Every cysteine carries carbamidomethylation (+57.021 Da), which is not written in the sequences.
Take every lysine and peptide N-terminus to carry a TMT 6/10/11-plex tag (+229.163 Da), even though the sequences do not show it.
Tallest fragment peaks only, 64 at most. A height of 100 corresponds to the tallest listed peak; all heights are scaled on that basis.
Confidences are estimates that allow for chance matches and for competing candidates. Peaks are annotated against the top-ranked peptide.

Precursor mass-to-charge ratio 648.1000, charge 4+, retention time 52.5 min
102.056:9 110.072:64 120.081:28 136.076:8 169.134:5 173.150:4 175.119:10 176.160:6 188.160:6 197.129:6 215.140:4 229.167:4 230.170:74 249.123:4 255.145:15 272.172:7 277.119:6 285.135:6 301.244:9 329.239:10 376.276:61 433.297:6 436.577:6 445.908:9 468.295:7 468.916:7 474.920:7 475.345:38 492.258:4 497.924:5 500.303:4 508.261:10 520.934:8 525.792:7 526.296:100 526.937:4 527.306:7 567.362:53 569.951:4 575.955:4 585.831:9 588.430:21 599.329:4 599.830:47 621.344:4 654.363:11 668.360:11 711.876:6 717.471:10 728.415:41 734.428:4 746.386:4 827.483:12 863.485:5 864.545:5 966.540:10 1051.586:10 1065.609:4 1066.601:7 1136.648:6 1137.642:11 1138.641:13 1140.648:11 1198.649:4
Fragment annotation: y1 at 376.276, y2 at 475.345, y3 at 588.430, y4 at 717.471, y5 at 864.545, b5 at 1051.586, b5++ at 526.296, b6 at 1198.649, b6++ at 599.830, b7++ at 668.360, b7+++ at 445.908, b8++ at 711.876, b8+++ at 474.920, b11+++ at 575.955, b9-H2O++ at 746.386, int(EF-CO) at 249.123, int(EF) at 277.119, int(FH) at 285.135, Imm-E at 102.056, Imm-H at 110.072, Imm-F at 120.081, Imm-Y at 136.076, tag ion at 230.170
Rank 1: KEGYDFHSSSEFEIVK, probability 90%
Modifications: only the fixed ones | Elemental formula: C110[13C]12H184N23[15N]3O35 | Mass error: -0.9 ppm | Bond coverage: 9 of 15 | Order not fixed by the main ion series: K1-D5, S9-E11

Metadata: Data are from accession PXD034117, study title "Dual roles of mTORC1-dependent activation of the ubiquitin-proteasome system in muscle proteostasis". Origin (species): Mus musculus. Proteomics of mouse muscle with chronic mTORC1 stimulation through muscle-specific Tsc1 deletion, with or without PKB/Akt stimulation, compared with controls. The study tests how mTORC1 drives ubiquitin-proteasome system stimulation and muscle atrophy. Sample details: material: skeletal muscle. Digestion enzyme: trypsin. MS instrument: Q Exactive HF.